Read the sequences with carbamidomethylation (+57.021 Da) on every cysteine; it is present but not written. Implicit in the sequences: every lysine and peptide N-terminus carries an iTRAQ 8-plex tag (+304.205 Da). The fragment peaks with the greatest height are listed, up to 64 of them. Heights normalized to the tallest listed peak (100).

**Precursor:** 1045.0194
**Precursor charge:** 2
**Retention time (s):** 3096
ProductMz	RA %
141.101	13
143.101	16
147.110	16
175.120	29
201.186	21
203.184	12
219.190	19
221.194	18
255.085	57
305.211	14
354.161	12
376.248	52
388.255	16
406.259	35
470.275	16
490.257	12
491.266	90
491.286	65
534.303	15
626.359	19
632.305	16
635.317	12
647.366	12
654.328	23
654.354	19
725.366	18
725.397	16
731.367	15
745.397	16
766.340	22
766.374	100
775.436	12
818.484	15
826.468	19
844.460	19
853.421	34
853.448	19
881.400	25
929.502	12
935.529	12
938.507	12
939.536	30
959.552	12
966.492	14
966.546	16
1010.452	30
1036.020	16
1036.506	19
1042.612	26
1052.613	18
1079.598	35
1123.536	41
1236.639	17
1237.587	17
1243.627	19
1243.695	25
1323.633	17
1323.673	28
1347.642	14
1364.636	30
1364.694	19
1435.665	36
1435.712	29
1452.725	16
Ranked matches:
#1 ADYAQLLEDMQNAFR [high, 99%]
Molecular formula: C84[13C]7H141N24[15N]O29S
Theoretical neutral mass: 2088.0253 Da
From protein: V-type proton ATPase catalytic subunit A (Atp6v1a, P50516)
Protein positions: 599-613
Organism: Mus musculus
Measured neutral mass: 2088.024 Da
Residues the ladder does not order: Q11-F14
Assignments: y1 175.120, b1 376.248, b2 491.286, y5 635.317, b3 654.328, b4 725.366, y6 766.374, b5 853.448, y7 881.400, y8 1010.452, prec-H2O++ 1036.020, prec-NH3++ 1036.506, b7 1079.598, y9 1123.536, b9 1323.673, y11-NH3 1347.642, y11 1364.636, y12 1435.712

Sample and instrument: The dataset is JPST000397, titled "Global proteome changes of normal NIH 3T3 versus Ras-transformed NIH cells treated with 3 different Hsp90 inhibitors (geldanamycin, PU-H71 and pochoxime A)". Source species: Mus musculus. Sample details: material: cultured fibroblast cells; time: 24 h treatment; medium: DMEM with 10% fetal bovine serum; mixed in run: normal NIH-3T3 and Ras-transformed NIH-3T3 cells treated with vehicle (DMSO), geldanamycin, PU-H71 or pochoxime A. Digestion enzyme: trypsin. Instrument used: TripleTOF 5600.